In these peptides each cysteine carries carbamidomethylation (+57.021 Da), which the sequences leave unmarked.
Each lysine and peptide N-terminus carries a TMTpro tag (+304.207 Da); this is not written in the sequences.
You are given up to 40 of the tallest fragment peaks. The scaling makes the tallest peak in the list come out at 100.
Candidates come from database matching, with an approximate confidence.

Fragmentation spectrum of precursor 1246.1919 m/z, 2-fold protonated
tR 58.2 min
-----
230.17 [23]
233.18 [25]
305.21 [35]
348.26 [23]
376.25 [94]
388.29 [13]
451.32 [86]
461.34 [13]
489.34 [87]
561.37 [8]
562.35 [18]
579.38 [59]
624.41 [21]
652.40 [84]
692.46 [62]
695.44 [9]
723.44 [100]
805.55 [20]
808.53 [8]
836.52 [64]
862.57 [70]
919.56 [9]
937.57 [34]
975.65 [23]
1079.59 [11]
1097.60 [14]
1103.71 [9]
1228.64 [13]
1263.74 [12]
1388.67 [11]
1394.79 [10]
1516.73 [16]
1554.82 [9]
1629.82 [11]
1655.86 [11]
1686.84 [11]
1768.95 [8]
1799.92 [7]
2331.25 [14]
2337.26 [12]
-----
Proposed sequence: ALYALTCMCQLGLLQK (firm, 99%)
Molecular formula: C98[13C]14H189N23[15N]4O29S3
Bonds covered: 15 of 15
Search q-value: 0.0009
Residues whose order the peaks leave open: none
Labelled peaks:
-----
230.17 [23] n/a
233.18 [25] n/a
305.21 [35] cleaved tag
348.26 [23] a_1
376.25 [94] b_1
388.29 [13] n/a
451.32 [86] y_1
461.34 [13] a_2
489.34 [87] b_2
561.37 [8] y_2-18
562.35 [18] y_2-17
579.38 [59] y_2
624.41 [21] a_3
652.40 [84] b_3
692.46 [62] y_3
695.44 [9] a_4
723.44 [100] b_4
805.55 [20] y_4
808.53 [8] a_5
836.52 [64] b_5
862.57 [70] y_5
919.56 [9] b_6-18
937.57 [34] b_6
975.65 [23] y_6
1079.59 [11] b_7-18
1097.60 [14] b_7
1103.71 [9] y_7
1228.64 [13] b_8
1263.74 [12] y_8
1388.67 [11] b_9
1394.79 [10] y_9
1516.73 [16] b_10
1554.82 [9] y_10
1629.82 [11] b_11
1655.86 [11] y_11
1686.84 [11] b_12
1768.95 [8] y_12
1799.92 [7] b_13
2331.25 [14] n/a
2337.26 [12] n/a
-----

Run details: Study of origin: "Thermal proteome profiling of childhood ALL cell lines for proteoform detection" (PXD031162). The biological source of the sample is Homo sapiens. Sample conditions: material: cells; health: childhood B cell precursor acute lymphoblastic leukemia; extract: soluble protein after heat treatment; fraction: 56. Proteins were cut into peptides with trypsin. Measured on Q Exactive HF (HCD).